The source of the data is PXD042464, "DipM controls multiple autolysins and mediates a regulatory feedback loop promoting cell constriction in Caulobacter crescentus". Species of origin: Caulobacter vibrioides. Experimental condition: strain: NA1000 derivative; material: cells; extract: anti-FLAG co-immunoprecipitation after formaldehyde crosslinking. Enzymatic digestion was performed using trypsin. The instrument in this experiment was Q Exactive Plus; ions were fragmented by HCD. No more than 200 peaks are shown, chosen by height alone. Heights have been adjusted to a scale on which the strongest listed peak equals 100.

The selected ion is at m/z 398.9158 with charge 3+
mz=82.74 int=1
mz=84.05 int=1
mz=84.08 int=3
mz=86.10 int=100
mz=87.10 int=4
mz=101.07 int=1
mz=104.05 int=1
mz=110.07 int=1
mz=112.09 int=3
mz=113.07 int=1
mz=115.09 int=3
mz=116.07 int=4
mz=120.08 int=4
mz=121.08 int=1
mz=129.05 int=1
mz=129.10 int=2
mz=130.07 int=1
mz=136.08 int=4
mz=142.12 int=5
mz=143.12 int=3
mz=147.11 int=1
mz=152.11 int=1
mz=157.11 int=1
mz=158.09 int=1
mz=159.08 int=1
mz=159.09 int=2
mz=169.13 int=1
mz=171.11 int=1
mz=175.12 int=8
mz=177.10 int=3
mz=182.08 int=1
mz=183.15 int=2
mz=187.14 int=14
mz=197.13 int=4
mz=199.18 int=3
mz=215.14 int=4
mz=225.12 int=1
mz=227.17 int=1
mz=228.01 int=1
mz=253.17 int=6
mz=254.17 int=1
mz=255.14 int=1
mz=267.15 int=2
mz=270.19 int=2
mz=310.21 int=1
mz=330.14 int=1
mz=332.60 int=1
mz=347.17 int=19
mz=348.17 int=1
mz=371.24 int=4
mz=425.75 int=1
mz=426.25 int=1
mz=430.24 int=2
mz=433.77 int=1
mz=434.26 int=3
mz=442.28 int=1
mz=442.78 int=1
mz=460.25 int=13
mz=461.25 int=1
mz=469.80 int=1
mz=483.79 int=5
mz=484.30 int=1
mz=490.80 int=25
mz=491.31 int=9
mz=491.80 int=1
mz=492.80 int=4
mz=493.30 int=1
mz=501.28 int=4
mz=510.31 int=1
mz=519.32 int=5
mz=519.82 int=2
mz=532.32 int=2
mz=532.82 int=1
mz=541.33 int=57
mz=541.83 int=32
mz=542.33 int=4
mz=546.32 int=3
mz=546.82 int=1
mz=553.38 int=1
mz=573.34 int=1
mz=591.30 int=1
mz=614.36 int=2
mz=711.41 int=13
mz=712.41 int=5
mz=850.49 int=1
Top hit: ITIRPIAGTRP (99%)
Modified residues: none; Chemical formula: C53H95N17O14; Calculated monoisotopic mass: 1193.7244 Da; Precursor error: +0.9 ppm; Matched intensity: 70%; Bonds covered: 8 of 10; Protein's organism: Caulobacter vibrioides; Specificity: one end was not made by the enzyme
Annotation:
86.10,imm L/I
87.10,imm L/I iso1
112.09,imm R-NH3
116.07,y1
159.08,GT internal
187.14,a2
197.13,b2-H2O
215.14,b2
255.14,y2-NH3
270.19,IR internal
310.21,b3-H2O
371.24,TIR internal
425.75,y8-NH3++
426.25,y8-NH3++ iso1
430.24,y4
434.26,y8++
490.80,y9++
491.31,y9++ iso1
501.28,y5
532.32,y10-H2O++
532.82,y10-H2O++ iso1
541.33,y10++
541.83,y10++ iso1
542.33,y10++ iso2
614.36,y6
711.41,y7
712.41,y7 iso1
850.49,y8-NH3